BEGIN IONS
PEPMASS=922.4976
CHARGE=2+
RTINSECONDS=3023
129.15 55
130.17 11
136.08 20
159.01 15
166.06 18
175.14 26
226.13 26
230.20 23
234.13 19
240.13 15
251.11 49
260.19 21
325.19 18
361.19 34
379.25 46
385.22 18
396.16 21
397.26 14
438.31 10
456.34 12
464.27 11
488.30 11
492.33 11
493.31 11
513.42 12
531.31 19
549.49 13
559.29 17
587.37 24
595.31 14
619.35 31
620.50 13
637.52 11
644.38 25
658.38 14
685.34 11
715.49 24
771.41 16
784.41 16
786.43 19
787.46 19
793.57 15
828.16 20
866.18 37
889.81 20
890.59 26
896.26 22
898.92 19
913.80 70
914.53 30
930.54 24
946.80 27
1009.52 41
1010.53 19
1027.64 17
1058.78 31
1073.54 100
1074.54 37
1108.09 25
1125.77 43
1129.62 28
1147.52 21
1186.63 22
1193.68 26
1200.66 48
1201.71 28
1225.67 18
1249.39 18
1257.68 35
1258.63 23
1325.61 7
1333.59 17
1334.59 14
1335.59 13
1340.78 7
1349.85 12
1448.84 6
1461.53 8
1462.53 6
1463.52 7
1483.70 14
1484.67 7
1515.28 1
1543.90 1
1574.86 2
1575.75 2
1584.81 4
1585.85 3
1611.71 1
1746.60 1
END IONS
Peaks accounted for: precursor-H2O++ = 913.80, b11 = 1200.66, y16++ = 866.18, b12 = 1257.68, y3 = 361.19, b9 = 1058.78, b5 = 619.35, y9 = 914.53, b11 13C = 1201.71, b10 = 1129.62, y6 = 644.38, b8 = 930.54, y7 = 715.49, y5 = 587.37, b12 13C = 1258.63, y2 = 260.19, y8 = 786.43, y12 = 1225.67, b3 = 385.22, y10 = 1027.64, b14 = 1483.70, b5 13C = 620.50, b14 13C = 1484.67, b15 = 1584.81, b15 13C = 1585.85, y15 13C = 1575.75, y15 = 1574.86
Ranking: {"IRDSFPTLQAAGPETKL": 0.99}
Modifications: none | Molecular formula: C82H134N22O26 | Theoretical neutral mass: 1842.9840 Da | Share of listed intensity explained: 34% | Bonds covered: 12 of 16 | Protein match: StAR-related lipid transfer protein 8 (Stard8, Q8K031) | Organism: Mus musculus | Neutral mass: 1842.981 Da | Order not fixed by the main ion series: S4-F5, P6-T7, P13-E14, K16-L17

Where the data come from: The material is from Mus musculus. Recorded for this sample: strain: TX1072 female embryonic stem cell line or derived clone; material: embryonic stem cell nuclear extract; extract: anti-FLAG immunoprecipitation, on-bead digest. The digesting enzyme was trypsin. The mass spectrometer used was Orbitrap Fusion, with HCD as the fragmentation method. Fragment tolerance: 0.5 m/z.